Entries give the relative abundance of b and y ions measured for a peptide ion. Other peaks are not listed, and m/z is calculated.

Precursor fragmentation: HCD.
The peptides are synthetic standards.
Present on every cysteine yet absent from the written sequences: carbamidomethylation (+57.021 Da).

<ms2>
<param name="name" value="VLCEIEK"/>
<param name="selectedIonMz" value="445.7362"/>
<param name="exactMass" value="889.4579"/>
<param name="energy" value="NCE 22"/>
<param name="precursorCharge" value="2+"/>
<mz>147.1128 213.1598 276.1554 339.6600 373.1904 389.2395 396.2020 502.2330 518.2820 615.3171 678.3127 744.3597 791.3968</mz>
<intensity>3 26 2 3 2 2 10 1 5 1 100 1 30</intensity>
<ann>"y(1)+" "b(2)+" "y(2)+" "y(5)++" "b(3)+" "y(3)+" "y(6)++" "b(4)+" "y(4)+" "b(5)+" "y(5)+" "b(6)+" "y(6)+"</ann>
</ms2>

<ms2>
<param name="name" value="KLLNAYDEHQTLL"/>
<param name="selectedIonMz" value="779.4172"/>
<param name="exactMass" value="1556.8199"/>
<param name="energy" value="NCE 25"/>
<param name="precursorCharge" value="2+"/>
<mz>132.1019 242.1863 245.1860 346.2336 355.2704 469.3133 474.2922 540.3504 542.7747 606.8040 611.3511 657.3279 658.8277 703.4138 713.8699 715.3698 740.3937 818.4407 855.4207 947.4833 1018.4840 1084.5422 1089.5211 1203.5641 1212.6007 1313.6484 1316.6481 1429.7322</mz>
<intensity>1 7 3 3 9 2 6 5 10 58 5 100 1 5 94 1 8 15 5 5 6 14 4 6 4 1 6 2</intensity>
<ann>"y(1)+" "b(2)+" "y(2)+" "y(3)+" "b(3)+" "b(4)+" "y(4)+" "b(5)+" "b(9)++" "b(10)++" "y(5)+" "b(11)++" "y(11)++" "b(6)+" "b(12)++" "y(12)++" "y(6)+" "b(7)+" "y(7)+" "b(8)+" "y(8)+" "b(9)+" "y(9)+" "y(10)+" "b(10)+" "b(11)+" "y(11)+" "y(12)+"</ann>
</ms2>

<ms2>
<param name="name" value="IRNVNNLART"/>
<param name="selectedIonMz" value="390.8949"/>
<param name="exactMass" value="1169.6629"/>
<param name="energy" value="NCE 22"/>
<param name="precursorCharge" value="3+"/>
<mz>120.0655 192.6213 230.6475 242.1555 270.1924 276.1666 287.6690 299.1770 344.6905 347.2037 356.1985 384.2354 412.7405 460.2878 483.3038 526.3096 529.2967 574.3307 597.3467 688.3737 711.3896</mz>
<intensity>2 1 3 2 1 14 2 10 1 100 18 13 4 25 18 1 3 22 19 4 38</intensity>
<ann>"y(1)+" "b(3)++" "y(4)++" "b(4)++" "b(2)+" "y(2)+" "y(5)++" "b(5)++" "y(6)++" "y(3)+" "b(6)++" "b(3)+" "b(7)++" "y(4)+" "b(4)+" "b(9)++" "y(9)++" "y(5)+" "b(5)+" "y(6)+" "b(6)+"</ann>
</ms2>

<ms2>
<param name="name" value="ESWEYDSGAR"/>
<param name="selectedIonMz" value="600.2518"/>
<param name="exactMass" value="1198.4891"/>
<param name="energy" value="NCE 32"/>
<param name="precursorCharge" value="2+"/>
<mz>175.1190 217.0819 246.1561 303.1775 334.6536 390.2096 399.1748 403.1612 492.2145 505.2365 532.2038 668.2998 797.3424 983.4218 1070.4537</mz>
<intensity>9 5 2 11 1 54 1 5 4 52 2 100 65 22 3</intensity>
<ann>"y(1)+" "b(2)+" "y(2)+" "y(3)+" "y(6)++" "y(4)+" "y(7)++" "b(3)+" "y(8)++" "y(5)+" "b(4)+" "y(6)+" "y(7)+" "y(8)+" "y(9)+"</ann>
</ms2>

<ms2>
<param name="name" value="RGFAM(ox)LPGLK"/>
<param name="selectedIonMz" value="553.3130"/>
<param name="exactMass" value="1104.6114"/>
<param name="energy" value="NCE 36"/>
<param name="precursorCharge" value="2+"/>
<mz>147.1128 260.1969 290.1390 317.2183 346.6811 361.1983 395.2074 414.2711 423.7182 432.2354 527.3552 579.2708 692.3549 846.4291 959.5131</mz>
<intensity>68 24 22 13 4 1 3 100 3 15 7 40 58 52 17</intensity>
<ann>"y(1)+" "y(2)+" "b(5)++" "y(3)+" "b(6)++" "b(3)+" "b(7)++" "y(4)+" "b(8)++" "b(4)+" "y(5)+" "b(5)+" "b(6)+" "b(8)+" "b(9)+"</ann>
</ms2>

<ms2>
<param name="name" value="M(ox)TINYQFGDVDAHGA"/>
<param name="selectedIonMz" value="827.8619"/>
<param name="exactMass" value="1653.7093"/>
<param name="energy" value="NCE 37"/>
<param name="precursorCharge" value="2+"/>
<mz>249.0903 284.1353 355.1725 362.1744 470.1994 476.2173 569.2678 639.2807 684.2947 741.3162 888.3846 1016.4432 1179.5065 1293.5494</mz>
<intensity>91 100 28 35 32 18 16 10 9 31 30 7 15 10</intensity>
<ann>"b(2)+" "y(3)+" "y(4)+" "b(3)+" "y(5)+" "b(4)+" "y(6)+" "b(5)+" "y(7)+" "y(8)+" "y(9)+" "y(10)+" "y(11)+" "y(12)+"</ann>
</ms2>

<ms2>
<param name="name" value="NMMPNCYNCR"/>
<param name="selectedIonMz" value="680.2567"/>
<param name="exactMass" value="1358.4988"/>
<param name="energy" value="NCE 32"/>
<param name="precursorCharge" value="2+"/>
<mz>175.1190 246.0907 335.1496 377.1312 449.1925 492.1947 557.7150 612.2559 772.2865 886.3294 983.3822 1114.4227</mz>
<intensity>8 30 2 16 3 21 4 5 8 9 100 15</intensity>
<ann>"y(1)+" "b(2)+" "y(2)+" "b(3)+" "y(3)+" "y(7)++" "y(8)++" "y(4)+" "y(5)+" "y(6)+" "y(7)+" "y(8)+"</ann>
</ms2>

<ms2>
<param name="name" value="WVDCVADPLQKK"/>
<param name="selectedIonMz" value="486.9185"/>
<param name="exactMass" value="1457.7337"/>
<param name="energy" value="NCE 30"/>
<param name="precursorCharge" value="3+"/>
<mz>147.1128 275.2078 286.1550 307.2052 364.7187 400.2372 401.1819 403.2664 449.7715 516.3504 529.7868 561.2126 587.3002 613.4032 636.8345 660.2810 728.4301 731.3181 799.4672 846.3451 898.5356 1058.5663 1173.5933</mz>
<intensity>6 9 9 73 7 4 7 11 4 11 17 15 42 100 32 10 28 1 40 3 12 2 1</intensity>
<ann>"y(1)+" "y(2)+" "b(2)+" "y(5)++" "y(6)++" "y(7)++" "b(3)+" "y(3)+" "y(8)++" "y(4)+" "y(9)++" "b(4)+" "y(10)++" "y(5)+" "y(11)++" "b(5)+" "y(6)+" "b(6)+" "y(7)+" "b(7)+" "y(8)+" "y(9)+" "y(10)+"</ann>
</ms2>

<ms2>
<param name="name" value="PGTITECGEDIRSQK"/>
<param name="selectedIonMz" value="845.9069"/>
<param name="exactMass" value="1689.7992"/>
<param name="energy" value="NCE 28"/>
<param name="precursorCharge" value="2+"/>
<mz>147.1128 155.0815 256.1292 369.2133 470.2609 599.3035 631.3886 759.3342 768.8698 772.8541 797.3805 932.4796 1060.4252 1092.5103 1173.5093 1221.5529 1322.6005</mz>
<intensity>28 18 59 26 27 29 97 21 50 33 45 44 83 52 19 52 100</intensity>
<ann>"y(1)+" "b(2)+" "b(3)+" "b(4)+" "b(5)+" "b(6)+" "y(5)+" "b(7)+" "y(13)++" "b(14)++" "y(14)++" "y(8)+" "b(10)+" "y(9)+" "b(11)+" "y(10)+" "y(11)+"</ann>
</ms2>

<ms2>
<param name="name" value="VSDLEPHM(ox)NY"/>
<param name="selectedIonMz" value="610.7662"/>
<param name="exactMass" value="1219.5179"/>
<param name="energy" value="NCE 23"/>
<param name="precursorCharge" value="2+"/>
<mz>182.0812 187.1077 296.1241 302.1347 403.6605 415.2187 443.1595 460.2025 463.2078 517.7160 520.2293 544.2613 561.2321 580.2184 641.3141 677.2712 778.3730 806.3138 919.3978 925.4084 1034.4248 1039.4513 1121.4568</mz>
<intensity>3 27 2 26 1 12 4 3 1 5 6 26 11 11 1 100 2 30 18 2 48 3 37</intensity>
<ann>"y(1)+" "b(2)+" "y(2)+" "b(3)+" "y(6)++" "b(4)+" "y(3)+" "y(7)++" "b(8)++" "y(8)++" "b(9)++" "b(5)+" "y(9)++" "y(4)+" "b(6)+" "y(5)+" "b(7)+" "y(6)+" "y(7)+" "b(8)+" "y(8)+" "b(9)+" "y(9)+"</ann>
</ms2>

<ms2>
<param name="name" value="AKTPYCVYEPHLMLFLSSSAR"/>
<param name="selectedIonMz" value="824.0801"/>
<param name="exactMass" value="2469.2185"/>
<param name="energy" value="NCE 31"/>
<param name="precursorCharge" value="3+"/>
<mz>175.1190 200.1394 246.1561 301.1870 420.2201 492.2364 507.2521 620.3362 631.3397 673.8135 679.8661 721.3338 730.3556 744.3874 767.4046 825.9191 852.4178 875.4532 880.4887 955.4686 1011.5292 1037.0002 1085.5266 1112.5081 1124.6133 1136.0504 1261.6721 1346.6198 1358.7250 1487.7675 1650.8308 1749.8993</mz>
<intensity>29 100 4 47 8 5 27 32 7 13 44 5 9 7 62 12 5 10 57 25 85 17 66 8 54 16 13 7 97 25 26 4</intensity>
<ann>"y(1)+" "b(2)+" "y(2)+" "b(3)+" "y(4)+" "b(8)++" "y(5)+" "y(6)+" "y(11)++" "b(11)++" "y(12)++" "b(6)+" "b(12)++" "y(13)++" "y(7)+" "y(14)++" "b(14)++" "y(15)++" "y(8)+" "y(16)++" "y(9)+" "y(17)++" "y(18)++" "b(9)+" "y(10)+" "y(19)++" "y(11)+" "b(11)+" "y(12)+" "y(13)+" "y(14)+" "y(15)+"</ann>
</ms2>

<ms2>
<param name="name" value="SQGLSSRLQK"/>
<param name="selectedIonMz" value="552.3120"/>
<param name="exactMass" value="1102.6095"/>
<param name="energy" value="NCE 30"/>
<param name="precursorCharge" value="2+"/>
<mz>147.1128 216.0979 273.1194 275.1714 386.2034 388.2554 416.2560 444.7667 473.2354 479.2592 508.7960 631.3886 716.3686 718.4206 829.4526 831.5047 888.5261 957.5112</mz>
<intensity>13 48 30 3 4 1 3 20 1 1 8 11 3 46 7 11 100 13</intensity>
<ann>"y(1)+" "b(2)+" "b(3)+" "y(2)+" "b(4)+" "y(3)+" "y(7)++" "y(8)++" "b(5)+" "b(9)++" "y(9)++" "y(5)+" "b(7)+" "y(6)+" "b(8)+" "y(7)+" "y(8)+" "b(9)+"</ann>
</ms2>

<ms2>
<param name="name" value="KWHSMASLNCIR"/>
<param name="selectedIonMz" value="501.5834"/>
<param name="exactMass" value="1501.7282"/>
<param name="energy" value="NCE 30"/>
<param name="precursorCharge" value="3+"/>
<mz>175.1190 226.6239 270.1399 281.6419 288.2030 315.1815 335.6601 338.1840 371.1787 414.6947 448.2337 452.2405 471.2367 539.2725 562.2766 608.2735 670.3130 675.3607 741.3501 762.3927 828.3821 833.4298 964.4703 1051.5023</mz>
<intensity>16 2 8 1 7 2 7 5 21 21 35 9 6 10 100 2 8 30 8 48 14 36 2 3</intensity>
<ann>"y(1)+" "b(3)++" "b(4)++" "y(4)++" "y(2)+" "b(2)+" "b(5)++" "y(5)++" "b(6)++" "b(7)++" "y(3)+" "b(3)+" "b(8)++" "b(4)+" "y(4)+" "b(10)++" "b(5)+" "y(5)+" "b(6)+" "y(6)+" "b(7)+" "y(7)+" "y(8)+" "y(9)+"</ann>
</ms2>